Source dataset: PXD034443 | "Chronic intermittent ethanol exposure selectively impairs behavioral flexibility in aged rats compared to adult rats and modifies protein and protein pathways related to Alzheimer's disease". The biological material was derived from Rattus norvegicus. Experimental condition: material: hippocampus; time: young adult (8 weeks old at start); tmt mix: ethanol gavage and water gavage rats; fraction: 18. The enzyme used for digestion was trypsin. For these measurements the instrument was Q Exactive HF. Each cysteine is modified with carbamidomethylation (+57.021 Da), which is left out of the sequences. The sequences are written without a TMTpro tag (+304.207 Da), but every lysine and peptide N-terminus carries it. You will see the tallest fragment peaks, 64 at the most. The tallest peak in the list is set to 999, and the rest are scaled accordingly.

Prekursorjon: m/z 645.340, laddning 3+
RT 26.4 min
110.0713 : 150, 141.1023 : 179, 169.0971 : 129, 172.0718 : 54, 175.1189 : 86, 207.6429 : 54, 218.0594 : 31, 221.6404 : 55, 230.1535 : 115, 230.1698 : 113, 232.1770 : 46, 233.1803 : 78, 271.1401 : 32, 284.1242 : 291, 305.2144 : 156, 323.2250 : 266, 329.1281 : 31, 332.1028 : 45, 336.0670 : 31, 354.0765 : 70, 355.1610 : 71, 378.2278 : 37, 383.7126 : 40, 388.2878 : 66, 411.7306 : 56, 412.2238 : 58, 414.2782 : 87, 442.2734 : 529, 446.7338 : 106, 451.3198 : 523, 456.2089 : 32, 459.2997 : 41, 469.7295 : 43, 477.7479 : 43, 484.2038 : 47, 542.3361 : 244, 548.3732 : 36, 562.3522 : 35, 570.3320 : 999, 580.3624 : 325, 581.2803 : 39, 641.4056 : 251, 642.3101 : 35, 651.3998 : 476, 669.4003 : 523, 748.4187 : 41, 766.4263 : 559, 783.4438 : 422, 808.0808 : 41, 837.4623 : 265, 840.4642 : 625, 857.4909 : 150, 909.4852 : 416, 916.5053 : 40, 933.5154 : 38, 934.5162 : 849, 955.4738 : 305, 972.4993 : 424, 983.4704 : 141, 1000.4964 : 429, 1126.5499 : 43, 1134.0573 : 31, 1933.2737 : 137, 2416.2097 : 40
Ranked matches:
- HQVNGCPADAEK	high
Modified residues: only the fixed ones; Elemental formula: C69[13C]14H134N20[15N]4O26S; Monoisotopic mass: 1932.9973 Da; Intensity explained: 79%; Cleavages seen: 11 of 11; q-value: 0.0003; Measured neutral mass: 1932.998 Da
Fragment annotation:
110.0713,Imm-H
141.1023,int PA-CO
169.0971,int PA
172.0718,int NG
218.0594,int GC
221.6404,b1++
271.1401,int VNG
284.1242,int PAD
305.2144,cleaved tag
329.1281,int CPA
332.1028,int NGC
355.1610,int PADA
383.7126,y4++
411.7306,b5-H2O++
412.2238,b5-NH3++
414.2782,a1
442.2734,b1
451.3198,y1
484.2038,int PADAE
542.3361,a2
562.3522,y2-H2O
570.3320,b2
580.3624,y2
641.4056,a3
642.3101,b9++
651.3998,y3
669.4003,b3
748.4187,y4-H2O
766.4263,y4
783.4438,b4
837.4623,y5
840.4642,b5
916.5053,y6-H2O
934.5162,y6
972.4993,a6
983.4704,b6-NH3
1000.4964,b6